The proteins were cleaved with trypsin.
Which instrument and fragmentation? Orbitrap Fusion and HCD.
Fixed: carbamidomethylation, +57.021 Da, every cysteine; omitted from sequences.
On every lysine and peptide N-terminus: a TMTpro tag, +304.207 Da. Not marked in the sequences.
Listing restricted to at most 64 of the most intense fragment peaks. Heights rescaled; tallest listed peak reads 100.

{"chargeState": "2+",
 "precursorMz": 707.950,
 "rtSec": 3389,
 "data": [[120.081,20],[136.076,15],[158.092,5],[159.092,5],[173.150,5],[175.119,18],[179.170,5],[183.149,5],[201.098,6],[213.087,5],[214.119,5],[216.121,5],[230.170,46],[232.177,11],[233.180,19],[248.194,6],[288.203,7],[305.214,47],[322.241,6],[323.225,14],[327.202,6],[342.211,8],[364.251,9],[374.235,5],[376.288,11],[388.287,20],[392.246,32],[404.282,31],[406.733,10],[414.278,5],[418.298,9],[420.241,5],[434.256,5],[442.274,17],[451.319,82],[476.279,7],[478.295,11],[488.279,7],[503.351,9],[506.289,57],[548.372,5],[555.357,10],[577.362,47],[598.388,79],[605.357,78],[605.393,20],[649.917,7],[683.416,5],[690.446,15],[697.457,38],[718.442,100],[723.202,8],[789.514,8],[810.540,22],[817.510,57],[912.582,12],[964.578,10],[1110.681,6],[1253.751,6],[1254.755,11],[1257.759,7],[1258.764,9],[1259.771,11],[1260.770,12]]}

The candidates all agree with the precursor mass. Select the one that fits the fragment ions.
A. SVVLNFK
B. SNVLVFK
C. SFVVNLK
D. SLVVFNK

Option: B; peptide: SNVLVFK.

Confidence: near certain
Fragment ions:
120.081 → immonium F
214.119 → internal-NV
305.214 → intact tag
327.202 → internal-NVL
364.251 → a1
392.246 → b1
451.319 → y1
478.295 → a2
488.279 → b2-H2O
506.289 → b2
577.362 → a3
598.388 → y2
605.357 → b3
690.446 → a4
697.457 → y3
718.442 → b4
789.514 → a5
810.540 → y4
817.510 → b5
964.578 → b6